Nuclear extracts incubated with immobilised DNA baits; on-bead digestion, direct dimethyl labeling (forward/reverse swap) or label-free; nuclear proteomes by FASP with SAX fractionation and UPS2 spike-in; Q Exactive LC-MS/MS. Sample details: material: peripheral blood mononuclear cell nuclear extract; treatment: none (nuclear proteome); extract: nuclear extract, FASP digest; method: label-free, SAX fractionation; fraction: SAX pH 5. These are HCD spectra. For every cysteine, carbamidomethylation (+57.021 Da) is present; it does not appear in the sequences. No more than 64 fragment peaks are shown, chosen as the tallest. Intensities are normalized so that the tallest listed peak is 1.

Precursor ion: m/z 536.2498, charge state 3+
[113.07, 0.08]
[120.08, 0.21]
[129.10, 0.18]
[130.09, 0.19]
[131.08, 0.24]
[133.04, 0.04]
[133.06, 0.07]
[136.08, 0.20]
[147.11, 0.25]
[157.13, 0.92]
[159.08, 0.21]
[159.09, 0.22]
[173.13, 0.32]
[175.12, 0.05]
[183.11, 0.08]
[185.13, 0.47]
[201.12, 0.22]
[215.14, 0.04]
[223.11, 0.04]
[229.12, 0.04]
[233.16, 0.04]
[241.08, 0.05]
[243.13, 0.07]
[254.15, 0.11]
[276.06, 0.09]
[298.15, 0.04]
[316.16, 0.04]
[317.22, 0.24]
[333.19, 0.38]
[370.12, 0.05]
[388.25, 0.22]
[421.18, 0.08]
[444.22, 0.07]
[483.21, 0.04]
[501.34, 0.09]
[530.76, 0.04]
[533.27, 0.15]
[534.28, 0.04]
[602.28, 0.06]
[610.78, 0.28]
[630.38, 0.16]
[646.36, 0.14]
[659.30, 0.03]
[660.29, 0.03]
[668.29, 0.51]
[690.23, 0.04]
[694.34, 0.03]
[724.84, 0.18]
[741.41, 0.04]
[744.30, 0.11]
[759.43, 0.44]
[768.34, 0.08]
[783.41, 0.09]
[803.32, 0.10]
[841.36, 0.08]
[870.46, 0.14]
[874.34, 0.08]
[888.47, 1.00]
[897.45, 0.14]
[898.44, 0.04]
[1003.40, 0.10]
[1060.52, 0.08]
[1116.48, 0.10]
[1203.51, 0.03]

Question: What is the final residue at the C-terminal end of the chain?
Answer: K = lysine.

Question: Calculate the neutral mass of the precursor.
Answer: By the relation M = (m/z − 1.00728) × 3, M is 1605.728 Da.

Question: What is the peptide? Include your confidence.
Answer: {"ASLDCYNHLAEWK": "firm, 99%"}

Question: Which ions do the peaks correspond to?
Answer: 129.10 = y1-H2O, 130.09 = y1-NH3, 131.08 = a2, 133.04 = imm C(cam), 136.08 = imm Y, 147.11 = y1, 159.08 = b2, 159.09 = imm W, 223.11 = y3-NH3(2+), 254.15 = b3-H2O, 316.16 = y2-NH3, 333.19 = y2, 444.22 = y3-H2O, 530.76 = y8(2+), 533.27 = y4, 610.78 = y9(2+), 646.36 = y5, 659.30 = y10-H2O(2+), 668.29 = y10(2+), 724.84 = y11(2+), 768.34 = y12(2+), 783.41 = y6, 897.45 = y7, 1060.52 = y8

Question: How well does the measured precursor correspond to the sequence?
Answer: The theoretical m/z is 536.2488, which gives an error of +1.9 ppm.

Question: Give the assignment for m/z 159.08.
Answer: The ion b2 accounts for m/z 159.08: the first 2 residues (AS), charge 1+.

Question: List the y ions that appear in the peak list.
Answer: y1, y2, y4, y5, y6, y7, y8, y9, y10, y11 and y12.

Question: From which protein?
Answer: DNA-dependent protein kinase catalytic subunit (PRKDC, P78527), residues 2997 to 3009.